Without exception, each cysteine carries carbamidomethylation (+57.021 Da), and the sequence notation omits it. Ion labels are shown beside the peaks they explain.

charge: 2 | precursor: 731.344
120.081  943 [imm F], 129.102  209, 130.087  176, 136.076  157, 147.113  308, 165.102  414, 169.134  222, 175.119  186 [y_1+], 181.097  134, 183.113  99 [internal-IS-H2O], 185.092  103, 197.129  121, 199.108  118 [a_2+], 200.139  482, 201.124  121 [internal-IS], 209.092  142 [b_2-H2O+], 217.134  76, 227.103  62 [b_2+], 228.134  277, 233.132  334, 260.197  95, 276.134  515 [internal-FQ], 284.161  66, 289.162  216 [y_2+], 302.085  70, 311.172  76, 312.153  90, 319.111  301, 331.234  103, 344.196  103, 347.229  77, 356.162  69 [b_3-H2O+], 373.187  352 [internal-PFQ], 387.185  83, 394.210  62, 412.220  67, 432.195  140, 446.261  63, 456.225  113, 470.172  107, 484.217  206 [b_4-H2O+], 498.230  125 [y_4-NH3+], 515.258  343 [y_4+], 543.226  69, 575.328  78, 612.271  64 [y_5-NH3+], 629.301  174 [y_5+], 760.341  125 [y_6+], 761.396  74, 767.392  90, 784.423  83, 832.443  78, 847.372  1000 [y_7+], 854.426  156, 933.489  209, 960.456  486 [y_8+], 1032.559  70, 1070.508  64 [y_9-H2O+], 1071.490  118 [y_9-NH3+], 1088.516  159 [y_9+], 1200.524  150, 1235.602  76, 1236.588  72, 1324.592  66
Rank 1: EPFQISMNPENR, probability 99%
Molecular formula: C62H96N18O21S | Calculated monoisotopic mass: 1460.6718 Da | Bonds covered: 9 of 11 | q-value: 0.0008 | Neutral mass: 1460.673 Da | Order not fixed by the main ion series: E1-P2, P9-E10

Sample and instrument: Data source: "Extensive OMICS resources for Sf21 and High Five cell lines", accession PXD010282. The study covers Spodoptera frugiperda and Trichoplusia ni. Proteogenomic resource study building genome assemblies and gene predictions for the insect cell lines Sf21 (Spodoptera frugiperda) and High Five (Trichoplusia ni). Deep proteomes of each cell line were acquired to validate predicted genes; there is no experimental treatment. Digestion protease: trypsin. Fragment peaks have been charge-reduced to 1+ wherever their charge could be determined.